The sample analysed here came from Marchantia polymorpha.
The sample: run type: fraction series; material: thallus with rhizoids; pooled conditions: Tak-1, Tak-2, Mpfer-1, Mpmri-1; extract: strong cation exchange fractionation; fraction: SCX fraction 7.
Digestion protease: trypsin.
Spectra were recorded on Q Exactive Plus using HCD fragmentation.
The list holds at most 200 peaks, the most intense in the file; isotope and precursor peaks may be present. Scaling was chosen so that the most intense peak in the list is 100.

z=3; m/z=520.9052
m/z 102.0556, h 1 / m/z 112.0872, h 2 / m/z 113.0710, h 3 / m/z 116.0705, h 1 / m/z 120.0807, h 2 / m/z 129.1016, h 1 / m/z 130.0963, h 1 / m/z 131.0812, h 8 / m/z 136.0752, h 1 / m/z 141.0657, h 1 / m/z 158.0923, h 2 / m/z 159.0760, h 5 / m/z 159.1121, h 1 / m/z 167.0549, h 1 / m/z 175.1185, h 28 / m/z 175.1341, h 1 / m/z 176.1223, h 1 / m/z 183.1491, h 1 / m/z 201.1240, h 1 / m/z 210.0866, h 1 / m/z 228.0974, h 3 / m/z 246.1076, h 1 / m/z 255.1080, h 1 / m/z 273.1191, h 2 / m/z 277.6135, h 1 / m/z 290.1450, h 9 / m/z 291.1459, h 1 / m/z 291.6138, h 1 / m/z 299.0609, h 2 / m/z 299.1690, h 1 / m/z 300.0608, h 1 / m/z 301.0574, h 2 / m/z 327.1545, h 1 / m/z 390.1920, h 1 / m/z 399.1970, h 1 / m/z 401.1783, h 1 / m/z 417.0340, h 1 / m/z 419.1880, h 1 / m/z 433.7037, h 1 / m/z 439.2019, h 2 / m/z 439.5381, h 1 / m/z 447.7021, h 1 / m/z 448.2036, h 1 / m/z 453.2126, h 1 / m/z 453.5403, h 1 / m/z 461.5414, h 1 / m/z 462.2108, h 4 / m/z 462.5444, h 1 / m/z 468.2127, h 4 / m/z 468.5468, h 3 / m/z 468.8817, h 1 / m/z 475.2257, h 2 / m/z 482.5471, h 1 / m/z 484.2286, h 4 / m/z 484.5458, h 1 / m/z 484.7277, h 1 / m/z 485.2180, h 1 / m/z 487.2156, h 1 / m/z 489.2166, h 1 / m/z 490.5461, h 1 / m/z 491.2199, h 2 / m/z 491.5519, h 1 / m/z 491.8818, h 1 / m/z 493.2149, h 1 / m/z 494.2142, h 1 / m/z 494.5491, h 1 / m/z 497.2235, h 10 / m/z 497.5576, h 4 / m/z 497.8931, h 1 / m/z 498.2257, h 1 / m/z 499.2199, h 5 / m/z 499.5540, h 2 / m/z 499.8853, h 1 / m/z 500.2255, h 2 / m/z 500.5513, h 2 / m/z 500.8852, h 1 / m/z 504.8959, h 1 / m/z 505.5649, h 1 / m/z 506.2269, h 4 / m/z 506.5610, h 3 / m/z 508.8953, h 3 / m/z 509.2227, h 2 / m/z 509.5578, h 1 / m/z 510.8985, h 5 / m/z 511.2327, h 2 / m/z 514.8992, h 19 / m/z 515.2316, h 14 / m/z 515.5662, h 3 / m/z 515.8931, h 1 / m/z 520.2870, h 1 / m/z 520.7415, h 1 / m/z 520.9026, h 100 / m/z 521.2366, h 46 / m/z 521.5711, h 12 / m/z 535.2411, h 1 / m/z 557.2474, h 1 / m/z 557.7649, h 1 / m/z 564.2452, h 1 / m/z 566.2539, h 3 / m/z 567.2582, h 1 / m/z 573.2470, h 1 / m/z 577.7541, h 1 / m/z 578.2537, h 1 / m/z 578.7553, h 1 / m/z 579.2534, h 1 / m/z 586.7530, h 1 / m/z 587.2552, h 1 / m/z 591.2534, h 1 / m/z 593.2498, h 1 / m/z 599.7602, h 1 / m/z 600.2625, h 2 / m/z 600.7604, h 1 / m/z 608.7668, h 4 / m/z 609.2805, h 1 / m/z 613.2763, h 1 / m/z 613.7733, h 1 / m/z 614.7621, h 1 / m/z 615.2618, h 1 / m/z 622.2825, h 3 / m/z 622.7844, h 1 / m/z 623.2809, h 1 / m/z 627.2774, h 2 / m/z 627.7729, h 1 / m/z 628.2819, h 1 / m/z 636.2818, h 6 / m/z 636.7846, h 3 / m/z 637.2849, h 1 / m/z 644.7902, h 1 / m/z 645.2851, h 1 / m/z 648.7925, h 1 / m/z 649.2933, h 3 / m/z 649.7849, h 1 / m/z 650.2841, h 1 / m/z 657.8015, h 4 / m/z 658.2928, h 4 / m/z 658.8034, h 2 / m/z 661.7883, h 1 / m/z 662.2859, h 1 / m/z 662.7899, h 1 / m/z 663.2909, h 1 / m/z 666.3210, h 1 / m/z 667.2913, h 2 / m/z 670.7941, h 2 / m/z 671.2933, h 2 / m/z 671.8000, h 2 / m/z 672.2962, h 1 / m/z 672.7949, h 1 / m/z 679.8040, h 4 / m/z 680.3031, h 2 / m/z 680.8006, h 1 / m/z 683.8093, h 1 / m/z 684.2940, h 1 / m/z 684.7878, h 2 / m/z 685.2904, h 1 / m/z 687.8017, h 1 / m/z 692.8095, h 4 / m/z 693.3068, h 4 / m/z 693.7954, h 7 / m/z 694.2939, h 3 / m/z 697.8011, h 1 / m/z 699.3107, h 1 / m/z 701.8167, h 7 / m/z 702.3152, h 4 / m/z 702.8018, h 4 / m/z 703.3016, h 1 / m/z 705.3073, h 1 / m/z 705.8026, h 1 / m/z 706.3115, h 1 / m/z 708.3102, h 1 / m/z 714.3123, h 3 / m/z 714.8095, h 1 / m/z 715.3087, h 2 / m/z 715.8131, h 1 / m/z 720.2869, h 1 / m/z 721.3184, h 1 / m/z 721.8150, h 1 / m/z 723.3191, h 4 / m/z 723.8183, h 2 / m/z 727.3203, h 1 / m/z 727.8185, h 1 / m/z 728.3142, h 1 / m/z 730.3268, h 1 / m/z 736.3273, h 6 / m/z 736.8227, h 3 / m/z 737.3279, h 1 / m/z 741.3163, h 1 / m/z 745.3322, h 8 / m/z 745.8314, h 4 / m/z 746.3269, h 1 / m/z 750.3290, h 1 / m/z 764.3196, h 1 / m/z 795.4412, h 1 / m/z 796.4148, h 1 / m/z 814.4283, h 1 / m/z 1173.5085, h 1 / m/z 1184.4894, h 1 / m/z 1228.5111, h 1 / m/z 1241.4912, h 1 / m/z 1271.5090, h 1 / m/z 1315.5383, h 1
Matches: unknown
Precursor neutral mass: 1559.694 Da